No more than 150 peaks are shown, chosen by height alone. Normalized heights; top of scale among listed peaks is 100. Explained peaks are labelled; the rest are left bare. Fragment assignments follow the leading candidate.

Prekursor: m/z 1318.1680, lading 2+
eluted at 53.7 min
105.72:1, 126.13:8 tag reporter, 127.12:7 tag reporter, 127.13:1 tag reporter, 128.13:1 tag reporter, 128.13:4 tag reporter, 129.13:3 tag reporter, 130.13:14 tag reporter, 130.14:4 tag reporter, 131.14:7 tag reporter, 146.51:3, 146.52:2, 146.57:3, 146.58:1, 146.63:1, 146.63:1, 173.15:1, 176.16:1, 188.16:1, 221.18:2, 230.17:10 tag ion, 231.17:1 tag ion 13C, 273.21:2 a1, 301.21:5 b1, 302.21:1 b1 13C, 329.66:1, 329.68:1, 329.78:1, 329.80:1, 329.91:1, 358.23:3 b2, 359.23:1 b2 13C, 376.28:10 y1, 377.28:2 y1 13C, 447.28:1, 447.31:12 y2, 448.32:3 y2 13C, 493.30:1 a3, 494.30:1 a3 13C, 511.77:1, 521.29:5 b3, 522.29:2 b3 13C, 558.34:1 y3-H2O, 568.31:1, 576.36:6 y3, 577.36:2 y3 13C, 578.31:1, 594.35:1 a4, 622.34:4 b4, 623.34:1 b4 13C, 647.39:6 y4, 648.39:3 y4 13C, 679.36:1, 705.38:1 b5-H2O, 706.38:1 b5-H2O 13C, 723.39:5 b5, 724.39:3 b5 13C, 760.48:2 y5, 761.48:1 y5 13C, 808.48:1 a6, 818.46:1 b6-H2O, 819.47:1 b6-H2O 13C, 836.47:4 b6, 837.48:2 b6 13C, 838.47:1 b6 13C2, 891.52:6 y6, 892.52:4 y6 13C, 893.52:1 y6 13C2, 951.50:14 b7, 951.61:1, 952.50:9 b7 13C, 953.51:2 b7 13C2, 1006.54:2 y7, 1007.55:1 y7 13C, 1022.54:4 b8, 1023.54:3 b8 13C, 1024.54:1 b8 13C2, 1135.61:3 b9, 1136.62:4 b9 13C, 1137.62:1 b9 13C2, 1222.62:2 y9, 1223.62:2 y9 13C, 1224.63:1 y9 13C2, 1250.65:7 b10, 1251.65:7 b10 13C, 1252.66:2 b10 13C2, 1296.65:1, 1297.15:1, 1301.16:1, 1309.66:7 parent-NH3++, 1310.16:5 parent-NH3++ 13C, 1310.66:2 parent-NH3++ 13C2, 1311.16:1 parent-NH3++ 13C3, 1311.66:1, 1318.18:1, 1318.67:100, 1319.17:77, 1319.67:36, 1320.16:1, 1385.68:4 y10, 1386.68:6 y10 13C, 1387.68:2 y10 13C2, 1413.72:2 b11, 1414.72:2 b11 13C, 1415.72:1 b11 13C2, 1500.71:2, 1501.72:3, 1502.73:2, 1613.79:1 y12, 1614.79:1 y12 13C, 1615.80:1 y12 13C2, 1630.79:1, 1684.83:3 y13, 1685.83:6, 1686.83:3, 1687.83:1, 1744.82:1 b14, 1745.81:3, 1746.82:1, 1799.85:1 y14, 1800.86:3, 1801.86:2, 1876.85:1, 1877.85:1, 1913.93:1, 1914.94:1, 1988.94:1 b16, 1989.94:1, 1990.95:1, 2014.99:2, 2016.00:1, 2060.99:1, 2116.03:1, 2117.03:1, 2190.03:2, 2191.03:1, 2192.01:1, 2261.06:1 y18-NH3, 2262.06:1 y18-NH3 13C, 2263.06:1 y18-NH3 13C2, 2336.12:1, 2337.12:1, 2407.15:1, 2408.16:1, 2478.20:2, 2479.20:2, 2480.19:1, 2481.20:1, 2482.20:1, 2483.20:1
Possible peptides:
* (+229.16)-AGYTTIDALDYSEDMLAEAK(+229.16) (prob. 0.99)
PTMs: a TMT 6/10/11-plex tag on the N-terminus and a TMT 6/10/11-plex tag on K20
Calculated monoisotopic mass: 2634.3140 Da
Precursor error: +2.8 ppm
Explained intensity: 48%
Bond coverage: 18 of 19
Precursor neutral mass: 2634.321 Da
Order not fixed by the main ion series: S12-E13

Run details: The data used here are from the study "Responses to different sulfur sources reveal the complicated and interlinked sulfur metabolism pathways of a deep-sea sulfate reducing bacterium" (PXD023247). Species of origin: Oceanidesulfovibrio marinus. Sample conditions: run type: fraction series; strain: CS1; material: cells. The protease here was trypsin. MS2 spectra: HCD, acquired on Q Exactive Plus.